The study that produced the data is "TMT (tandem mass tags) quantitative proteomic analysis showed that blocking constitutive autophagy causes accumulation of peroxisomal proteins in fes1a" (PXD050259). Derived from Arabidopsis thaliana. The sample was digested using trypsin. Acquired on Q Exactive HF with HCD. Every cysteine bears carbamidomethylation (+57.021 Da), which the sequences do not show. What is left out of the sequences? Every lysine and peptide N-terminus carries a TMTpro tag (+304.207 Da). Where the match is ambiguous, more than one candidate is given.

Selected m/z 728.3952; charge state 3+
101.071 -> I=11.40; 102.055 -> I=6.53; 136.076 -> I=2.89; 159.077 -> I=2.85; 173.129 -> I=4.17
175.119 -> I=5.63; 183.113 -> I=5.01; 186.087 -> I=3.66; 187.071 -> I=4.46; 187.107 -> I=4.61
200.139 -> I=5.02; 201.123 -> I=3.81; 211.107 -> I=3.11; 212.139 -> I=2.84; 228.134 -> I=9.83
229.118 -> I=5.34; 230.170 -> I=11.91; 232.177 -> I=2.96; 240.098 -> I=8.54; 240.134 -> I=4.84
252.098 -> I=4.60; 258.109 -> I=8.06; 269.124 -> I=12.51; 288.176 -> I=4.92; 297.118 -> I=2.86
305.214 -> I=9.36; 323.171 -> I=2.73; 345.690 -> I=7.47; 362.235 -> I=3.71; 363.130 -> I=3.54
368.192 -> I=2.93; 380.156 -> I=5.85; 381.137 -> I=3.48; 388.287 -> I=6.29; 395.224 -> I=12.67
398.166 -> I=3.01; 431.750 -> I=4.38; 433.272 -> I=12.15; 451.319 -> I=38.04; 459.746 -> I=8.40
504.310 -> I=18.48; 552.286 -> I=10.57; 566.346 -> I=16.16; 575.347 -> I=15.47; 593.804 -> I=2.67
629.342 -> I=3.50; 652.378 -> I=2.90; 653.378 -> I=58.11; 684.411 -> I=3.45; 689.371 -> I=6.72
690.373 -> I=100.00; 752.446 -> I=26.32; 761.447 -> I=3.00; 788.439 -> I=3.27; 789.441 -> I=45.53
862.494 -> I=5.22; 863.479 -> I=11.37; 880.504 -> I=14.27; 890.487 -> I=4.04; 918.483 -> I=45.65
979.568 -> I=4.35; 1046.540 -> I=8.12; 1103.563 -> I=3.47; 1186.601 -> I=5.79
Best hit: GAAADVEQGTVQVSDK (0.99)
Precursor mass error: -4.1 ppm | Explained intensity: 79% | Cleavages seen: 15 of 15 | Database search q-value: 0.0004 | Order taken from the database: none
Fragment ions: 690.37 = b5+ | 653.38 = y3+ | 918.48 = b7+ | 789.44 = b6+ | 451.32 = y1+ | 752.45 = y4+ | 504.31 = b3+ | 566.35 = y2+ | 575.35 = b4+ | 880.50 = y5+ | 433.27 = b2+ | 101.07 = immonium Q | 863.48 = y5-NH3+ | 228.13 = internal-VQ | 305.21 = intact tag | 240.10 = internal-EQ-H2O | 1046.54 = b8+ | 258.11 = internal-EQ | 102.06 = immonium E | 1186.60 = b10-H2O+ | 229.12 = internal-VE | 862.49 = y5-H2O+ | 200.14 = internal-VQ-CO | 183.11 = internal-TV-H2O | 187.11 = internal-VS | 187.07 = internal-AD | 431.75 = y5-H2O++ | 979.57 = y6+ | 173.13 = internal-TV-CO | 890.49 = a7+ | 201.12 = internal-TV | 362.24 = b1+ | 186.09 = internal-QG | 1103.56 = b9+ | 211.11 = internal-VE-H2O | 761.45 = a6+ | 159.08 = internal-GT